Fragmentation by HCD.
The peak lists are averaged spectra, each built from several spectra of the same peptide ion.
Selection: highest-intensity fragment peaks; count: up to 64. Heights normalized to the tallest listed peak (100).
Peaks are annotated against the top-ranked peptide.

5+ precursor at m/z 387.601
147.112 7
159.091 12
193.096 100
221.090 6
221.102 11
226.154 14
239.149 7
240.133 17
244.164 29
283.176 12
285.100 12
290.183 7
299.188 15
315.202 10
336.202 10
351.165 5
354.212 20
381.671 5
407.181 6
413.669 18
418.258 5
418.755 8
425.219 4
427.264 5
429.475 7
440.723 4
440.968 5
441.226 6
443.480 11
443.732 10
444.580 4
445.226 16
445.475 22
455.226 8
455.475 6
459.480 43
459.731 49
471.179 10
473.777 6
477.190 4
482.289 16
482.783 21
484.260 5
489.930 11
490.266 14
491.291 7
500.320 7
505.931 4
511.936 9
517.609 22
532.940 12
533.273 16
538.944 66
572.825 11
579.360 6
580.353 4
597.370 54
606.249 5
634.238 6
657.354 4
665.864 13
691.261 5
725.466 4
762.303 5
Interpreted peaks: 147.112 = y1+, 244.164 = y2+, 315.202 = y3+, 500.320 = y5+, 597.370 = y6+, 299.188 = y6++, 725.466 = y7+, 427.264 = y8++, 491.291 = y9++, 572.825 = y10++, 665.864 = y11++, 489.930 = y12+++, 538.944 = y13+++, 226.154 = y2-H2O+, 418.755 = y8-NH3++, 482.783 = y9-NH3++, 657.354 = y11-NH3++, 283.176 = internal-KPG, 354.212 = internal-QKP, 471.179 = internal-M(ox)HW, 634.238 = internal-YM(ox)HW, 159.091 = imm. W, 490.266 = y12+++ 13C
Shortlist: {"VGYM(ox)HWYQQKPGKAPK": 0.75, "VGYMH(ox)WYQQKPGKAPK": 0.20}